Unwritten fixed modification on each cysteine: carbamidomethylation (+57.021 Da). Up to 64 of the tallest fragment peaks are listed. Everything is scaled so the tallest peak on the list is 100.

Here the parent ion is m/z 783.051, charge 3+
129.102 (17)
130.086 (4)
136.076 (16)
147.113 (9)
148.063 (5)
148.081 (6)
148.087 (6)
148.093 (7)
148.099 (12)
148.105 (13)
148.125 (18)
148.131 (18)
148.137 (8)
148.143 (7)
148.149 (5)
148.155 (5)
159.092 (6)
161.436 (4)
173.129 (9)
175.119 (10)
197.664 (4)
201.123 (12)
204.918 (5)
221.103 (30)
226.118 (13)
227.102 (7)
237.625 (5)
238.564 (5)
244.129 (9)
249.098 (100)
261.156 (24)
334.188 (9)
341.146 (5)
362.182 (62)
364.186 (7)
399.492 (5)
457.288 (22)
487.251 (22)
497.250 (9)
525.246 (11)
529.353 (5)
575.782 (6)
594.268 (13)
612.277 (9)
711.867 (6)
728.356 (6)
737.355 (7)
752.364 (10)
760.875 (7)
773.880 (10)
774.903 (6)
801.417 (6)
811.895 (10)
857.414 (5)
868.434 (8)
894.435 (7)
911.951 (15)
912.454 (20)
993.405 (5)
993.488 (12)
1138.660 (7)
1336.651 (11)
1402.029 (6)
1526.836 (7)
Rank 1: [-17.0265]-QHLYSISDEQLRPYFPENK (confidence 0.99)
Chemical formula: C107H155N27O33
Calculated mass: 2346.1281 Da
Backbone bonds with an ion: 10 of 18
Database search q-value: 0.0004
Species: Escherichia coli
Measured neutral mass: 2346.131 Da
Stretches of unproven order: Q1-H2, S7-R12, P13-Y14, P16-E17
Peak identities:
| m/z | ion |
|---|---|
| 129.102 | y1-H2O |
| 130.086 | y1-NH3 |
| 136.076 | Y immonium |
| 147.113 | y1 |
| 173.129 | internal SI-CO |
| 201.123 | internal SI |
| 221.103 | a2 |
| 227.102 | internal PE |
| 244.129 | y4 2+ |
| 249.098 | b2 |
| 261.156 | y2 |
| 334.188 | a3 |
| 341.146 | internal PEN |
| 362.182 | b3 |
| 364.186 | internal LYS |
| 487.251 | y4 |
| 497.250 | a4 |
| 525.246 | b4 |
| 594.268 | b5-H2O |
| 612.277 | b5 |
| 811.895 | y13 2+ |
| 857.414 | b14 2+ |
| 868.434 | y14 2+ |
| 894.435 | y7 |
| 911.951 | y15 2+ |
| 912.454 | y15 2+ isotope |
| 993.488 | y16 2+ |

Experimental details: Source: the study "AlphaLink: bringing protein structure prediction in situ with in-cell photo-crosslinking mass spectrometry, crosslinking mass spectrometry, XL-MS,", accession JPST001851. Taxon: Escherichia coli. Escherichia coli K12 cells were grown with the photo-reactive amino acid photo-leucine and UV crosslinked in vivo; the membrane fraction was digested and crosslinked peptides enriched by strong cation exchange and size-exclusion chromatography. The crosslinks serve as distance restraints for AlphaLink, a modified AlphaFold2 that integrates experimental contacts into structure prediction. Peptides were produced with trypsin as the protease. For these measurements the instrument was Orbitrap Fusion Lumos.